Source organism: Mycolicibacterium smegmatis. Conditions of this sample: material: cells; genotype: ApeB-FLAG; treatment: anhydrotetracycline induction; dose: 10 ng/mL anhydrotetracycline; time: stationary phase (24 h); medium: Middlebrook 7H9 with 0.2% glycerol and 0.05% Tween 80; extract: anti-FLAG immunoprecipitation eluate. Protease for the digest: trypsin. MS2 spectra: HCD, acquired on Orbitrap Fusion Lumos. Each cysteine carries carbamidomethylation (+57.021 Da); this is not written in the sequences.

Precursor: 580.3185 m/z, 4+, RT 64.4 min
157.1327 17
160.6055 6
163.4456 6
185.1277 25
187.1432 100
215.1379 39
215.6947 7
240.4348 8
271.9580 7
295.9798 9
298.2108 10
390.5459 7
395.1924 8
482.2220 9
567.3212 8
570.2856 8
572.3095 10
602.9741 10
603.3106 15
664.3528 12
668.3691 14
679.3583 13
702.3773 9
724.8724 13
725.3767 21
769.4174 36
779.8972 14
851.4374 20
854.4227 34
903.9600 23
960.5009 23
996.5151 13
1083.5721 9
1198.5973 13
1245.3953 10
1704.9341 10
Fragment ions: {"157.1327": "internal IA-CO", "185.1277": "internal IA", "187.1432": "a2", "215.1379": "b2", "298.2108": "internal LIA", "567.3212": "y4", "602.9741": "y15+++", "603.3106": "y15+++ 13C", "664.3528": "y17+++", "668.3691": "y5", "724.8724": "y12++", "725.3767": "y12++ 13C", "769.4174": "y6", "779.8972": "y13-H2O++", "854.4227": "y14++", "903.9600": "y15++", "960.5009": "y16++", "1083.5721": "y9", "1198.5973": "y10"}
Candidate: TLIALVMQHLDNSITTYTKR
Assignment confidence: very high
Mass error: -0.6 ppm
Explained intensity: 73%
Bonds covered: 11 of 19
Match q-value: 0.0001
Protein match: Cholesterol oxidase (MSMEG_1604, A0QSU5)
Precursor neutral mass: 2317.245 Da